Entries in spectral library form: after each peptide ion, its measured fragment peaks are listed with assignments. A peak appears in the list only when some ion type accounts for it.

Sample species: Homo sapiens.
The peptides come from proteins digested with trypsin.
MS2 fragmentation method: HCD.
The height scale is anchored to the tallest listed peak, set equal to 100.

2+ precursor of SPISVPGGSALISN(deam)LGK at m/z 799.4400
{129.102, 7} "y1-18"
{147.114, 4} "y1"
{157.097, 5} "a2"
{173.128, 10} "int(IS-28)"
{183.150, 5} "int(PI-28)"
{185.092, 8} "b2"
{201.123, 8} "int(IS)"
{204.135, 2} "y2"
{211.145, 5} "int(PI)"
{270.183, 2} "a3"
{280.165, 10} "b3-18"
{298.176, 14} "b3"
{367.197, 37} "b4-18"
{385.208, 15} "b4"
{466.265, 29} "b5-18"
{483.255, 7} "int(PGGSAL)"
{484.275, 7} "b5"
{519.278, 8} "y5"
{557.808, 8} "y12^2"
{632.362, 5} "y6"
{745.455, 4} "y7"
{790.432, 2} "p-18^2"
{816.487, 3} "y8"
{942.537, 3} "y10-18"
{1017.561, 6} "y11"
{1096.595, 6} "y12-18"
{1114.608, 100} "y12"
{1213.690, 5} "y13"
{1300.705, 10} "y14"
ID confidence: secure